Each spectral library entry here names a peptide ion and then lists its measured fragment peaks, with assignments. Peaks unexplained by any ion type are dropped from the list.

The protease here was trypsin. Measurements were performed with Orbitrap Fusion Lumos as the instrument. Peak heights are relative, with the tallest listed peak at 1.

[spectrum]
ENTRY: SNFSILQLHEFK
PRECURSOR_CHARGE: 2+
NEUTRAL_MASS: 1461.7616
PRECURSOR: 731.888
m_z 120.081 | y 0.26 | ion F immonium
m_z 147.113 | y 0.13 | ion y1
m_z 185.055 | y 0.13 | ion b2-NH3
m_z 202.082 | y 1.00 | ion b2
m_z 267.108 | y 0.16 | ion internal HE
m_z 294.180 | y 0.19 | ion y2
m_z 349.150 | y 0.25 | ion b3
m_z 380.192 | y 0.11 | ion internal LHE
m_z 405.212 | y 0.14 | ion y3-H2O
m_z 418.171 | y 0.28 | ion b4-H2O
m_z 419.157 | y 0.12 | ion b4-NH3
m_z 423.219 | y 0.10 | ion y3
m_z 436.181 | y 0.11 | ion b4
m_z 560.281 | y 0.48 | ion y4
m_z 673.369 | y 0.30 | ion y5
m_z 784.401 | y 0.17 | ion y6-NH3
m_z 801.424 | y 0.28 | ion y6
m_z 914.507 | y 0.84 | ion y7
m_z 1027.591 | y 0.33 | ion y8
m_z 1114.622 | y 0.58 | ion y9
m_z 1261.690 | y 0.21 | ion y10
Chance of being right: 99%

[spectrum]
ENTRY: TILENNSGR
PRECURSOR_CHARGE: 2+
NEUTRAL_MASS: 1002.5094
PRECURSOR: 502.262
m_z 102.054 | y 0.02 | ion E immonium
m_z 158.092 | y 0.02 | ion y1-NH3
m_z 175.118 | y 0.06 | ion y1
m_z 187.144 | y 0.77 | ion a2
m_z 215.139 | y 0.25 | ion b2
m_z 243.132 | y 0.05 | ion internal LE
m_z 244.092 | y 0.02 | ion internal EN
m_z 319.172 | y 0.02 | ion y3
m_z 357.175 | y 0.04 | ion internal LEN
m_z 433.212 | y 0.04 | ion y4
m_z 530.230 | y 0.03 | ion y5-NH3
m_z 547.256 | y 0.24 | ion y5
m_z 658.291 | y 0.03 | ion y6-H2O
m_z 676.299 | y 0.32 | ion y6
m_z 771.375 | y 0.01 | ion y7-H2O
m_z 789.382 | y 1.00 | ion y7
Chance of being right: 99%

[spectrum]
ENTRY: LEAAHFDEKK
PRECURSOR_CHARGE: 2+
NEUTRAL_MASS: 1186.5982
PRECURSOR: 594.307
m_z 110.071 | y 0.31 | ion H immonium
m_z 129.102 | y 0.93 | ion y1-H2O
m_z 130.086 | y 0.48 | ion y1-NH3
m_z 147.113 | y 0.77 | ion y1
m_z 215.139 | y 1.00 | ion a2
m_z 243.133 | y 0.96 | ion b2
m_z 275.208 | y 0.53 | ion y2
m_z 314.171 | y 0.45 | ion b3
m_z 386.240 | y 0.20 | ion y3-H2O
m_z 400.162 | y 0.18 | ion internal HFD
m_z 402.206 | y 0.19 | ion y6++
m_z 404.251 | y 0.23 | ion y3
m_z 437.724 | y 0.18 | ion y7++
m_z 494.268 | y 0.34 | ion a5
m_z 519.276 | y 0.20 | ion y4
m_z 522.267 | y 0.29 | ion b5
m_z 528.762 | y 0.23 | ion y9-H2O++
m_z 537.770 | y 0.27 | ion y9++
m_z 666.345 | y 0.75 | ion y5
m_z 669.332 | y 0.17 | ion b6
m_z 784.366 | y 0.61 | ion b7
m_z 803.406 | y 0.81 | ion y6
m_z 874.437 | y 0.53 | ion y7
m_z 913.400 | y 0.52 | ion b8
m_z 945.477 | y 0.92 | ion y8
m_z 1041.497 | y 0.25 | ion b9
m_z 1056.519 | y 0.18 | ion y9-H2O
m_z 1074.520 | y 0.35 | ion y9
Chance of being right: 99%

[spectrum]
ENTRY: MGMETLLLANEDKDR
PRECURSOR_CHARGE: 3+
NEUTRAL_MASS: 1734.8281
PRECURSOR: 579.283
m_z 104.053 | y 0.47 | ion M immonium
m_z 161.074 | y 0.12 | ion a2
m_z 175.119 | y 0.15 | ion y1
m_z 187.144 | y 0.08 | ion internal TL-CO
m_z 189.069 | y 0.25 | ion b2
m_z 199.180 | y 0.07 | ion internal LL-CO
m_z 215.139 | y 0.09 | ion internal TL
m_z 227.175 | y 0.06 | ion internal LL
m_z 261.090 | y 0.07 | ion internal ME
m_z 318.112 | y 0.06 | ion internal GME
m_z 320.109 | y 0.07 | ion b3
m_z 326.171 | y 0.08 | ion internal ETL-H2O
m_z 328.223 | y 0.08 | ion internal TLL
m_z 344.181 | y 0.06 | ion internal ETL
m_z 362.137 | y 0.06 | ion internal MET
m_z 418.239 | y 0.15 | ion y3
m_z 419.156 | y 0.07 | ion internal GMET
m_z 533.267 | y 0.10 | ion y4
m_z 662.309 | y 0.08 | ion y5
m_z 759.323 | y 0.06 | ion y6-NH3
m_z 776.352 | y 0.47 | ion y6
m_z 830.365 | y 0.10 | ion y7-NH3
m_z 847.389 | y 1.00 | ion y7
m_z 943.451 | y 0.08 | ion y8-NH3
m_z 1073.556 | y 0.70 | ion y9
m_z 1186.637 | y 0.18 | ion y10
m_z 1287.690 | y 0.20 | ion y11
m_z 1398.720 | y 0.10 | ion y12-H2O
m_z 1416.730 | y 0.17 | ion y12
m_z 1547.767 | y 0.07 | ion y13
m_z 1586.779 | y 0.06 | ion y14-H2O
m_z 1604.792 | y 0.33 | ion y14
Chance of being right: 99%

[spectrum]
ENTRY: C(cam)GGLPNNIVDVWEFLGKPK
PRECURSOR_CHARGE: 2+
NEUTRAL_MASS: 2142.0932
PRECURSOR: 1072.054
m_z 129.102 | y 0.10 | ion y1-H2O
m_z 159.091 | y 0.05 | ion W immonium
m_z 186.124 | y 0.13 | ion internal GK
m_z 212.102 | y 0.09 | ion internal PN
m_z 218.058 | y 0.15 | ion b2
m_z 226.154 | y 0.05 | ion y2-H2O
m_z 228.134 | y 0.04 | ion internal NI
m_z 244.165 | y 0.21 | ion y2
m_z 275.080 | y 1.00 | ion b3
m_z 299.208 | y 0.04 | ion internal LGK
m_z 316.128 | y 0.06 | ion internal WE
m_z 326.145 | y 0.27 | ion internal PNN
m_z 360.170 | y 0.20 | ion a4
m_z 372.259 | y 0.04 | ion y3
m_z 388.165 | y 0.06 | ion b4
m_z 429.281 | y 0.14 | ion y4
m_z 439.228 | y 0.22 | ion internal LPNN
m_z 463.198 | y 0.06 | ion internal WEF
m_z 530.224 | y 0.04 | ion internal DVWE
m_z 538.298 | y 0.07 | ion internal PNNIV
m_z 542.365 | y 0.05 | ion y5
m_z 653.325 | y 0.09 | ion internal PNNIVD
m_z 689.432 | y 0.09 | ion y6
m_z 696.276 | y 0.05 | ion b7-NH3
m_z 1004.555 | y 0.11 | ion y8
m_z 1218.644 | y 0.08 | ion y10
m_z 1317.714 | y 0.20 | ion y11
m_z 1755.936 | y 0.04 | ion y15
Chance of being right: 99%